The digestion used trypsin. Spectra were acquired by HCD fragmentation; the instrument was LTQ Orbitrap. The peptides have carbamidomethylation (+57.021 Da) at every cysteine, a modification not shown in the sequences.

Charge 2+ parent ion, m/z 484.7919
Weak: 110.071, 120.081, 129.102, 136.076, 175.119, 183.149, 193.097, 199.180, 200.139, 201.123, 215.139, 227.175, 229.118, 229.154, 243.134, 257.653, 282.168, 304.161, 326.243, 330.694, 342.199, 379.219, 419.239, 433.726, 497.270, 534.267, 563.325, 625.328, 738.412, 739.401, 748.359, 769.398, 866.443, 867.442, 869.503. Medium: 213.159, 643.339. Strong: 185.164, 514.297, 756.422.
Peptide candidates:
1. VILEPLER [99%]
Modifications: none
Chemical formula: C44H77N11O13
Error: -1.0 ppm
Intensity explained: 85%
Precursor neutral mass: 967.569 Da
Order taken from the database: P5-L6
What each peak is:
y1	175.12
a2	185.16
IL-CO internal	199.18
b2	213.16
LE-CO internal	215.14
IL internal	227.18
LE internal	243.13
y4++	257.65
y2	304.16
b3	326.24
y4-NH3	497.27
y4	514.30
y5-H2O	625.33
y5	643.34
y6-H2O	738.41
y6-NH3	739.40
y6	756.42
y7	869.50